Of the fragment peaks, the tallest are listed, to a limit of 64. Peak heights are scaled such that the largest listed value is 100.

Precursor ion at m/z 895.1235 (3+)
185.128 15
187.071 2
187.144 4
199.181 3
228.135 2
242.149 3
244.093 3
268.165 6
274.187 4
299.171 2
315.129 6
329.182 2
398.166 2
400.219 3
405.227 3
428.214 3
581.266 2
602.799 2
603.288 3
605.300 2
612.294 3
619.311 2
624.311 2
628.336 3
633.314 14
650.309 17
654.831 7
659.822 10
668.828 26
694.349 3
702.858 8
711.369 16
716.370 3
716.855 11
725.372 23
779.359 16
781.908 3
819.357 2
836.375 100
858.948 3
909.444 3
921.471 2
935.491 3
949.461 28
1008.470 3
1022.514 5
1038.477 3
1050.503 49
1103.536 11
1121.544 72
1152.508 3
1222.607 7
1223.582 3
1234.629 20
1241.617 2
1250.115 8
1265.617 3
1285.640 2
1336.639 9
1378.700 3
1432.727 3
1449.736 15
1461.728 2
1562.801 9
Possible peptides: {"LAGGETVQDHLTNLIATIGENMMVR": "very high"}
Molecular formula: C113H191N33O38S2 | Theoretical neutral mass: 2682.3469 Da | Precursor mass error: +0.7 ppm | Matched intensity: 83% | Backbone bonds with an ion: 19 of 24 | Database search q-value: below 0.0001 | From protein: Elongation factor Ts (tsf, B8GWS2) | Residues: 119-143
What each peak is: 274.187 is y(2) | 405.227 is y(3) | 650.309 is y(5) | 779.359 is y(6) | 836.375 is y(7) | 949.461 is y(8) | 1050.503 is y(9) | 1234.629 is y(11) | 1250.115 is y(23)(2+) | 1285.640 is y(24)(2+) | 185.128 is b(2) | 242.149 is b(3) | 299.171 is b(4) | 428.214 is b(5) | 628.336 is b(7) | 1008.470 is b(10) | 1121.544 is b(11) | 1222.607 is b(12) | 1336.639 is b(13) | 668.828 is b(13)(2+) | 1449.736 is b(14) | 725.372 is b(14)(2+) | 1562.801 is b(15) | 781.908 is b(15)(2+) | 819.357 is y(7)-NH3 | 1241.617 is y(23)-NH3(2+) | 1103.536 is b(11)-H2O | 602.799 is b(12)-H2O(2+) | 603.288 is b(12)-NH3(2+) | 659.822 is b(13)-H2O(2+) | 1432.727 is b(14)-NH3 | 716.370 is b(14)-H2O(2+) | 716.855 is b(14)-NH3(2+) | 858.948 is b(17)-H2O(2+) | 400.219 is a(5) | 187.071 is internal GE | 228.135 is internal VQ | 244.093 is internal QD | 315.129 is internal AGGE | 329.182 is internal TVQ

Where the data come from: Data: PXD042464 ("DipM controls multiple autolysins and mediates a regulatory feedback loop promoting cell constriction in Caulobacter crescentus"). The sample under study is from Caulobacter vibrioides. Sample conditions: strain: NA1000 derivative; material: cells; extract: anti-FLAG co-immunoprecipitation after formaldehyde crosslinking. The digestion used trypsin. Mass spectrometer Q Exactive Plus, fragmentation HCD.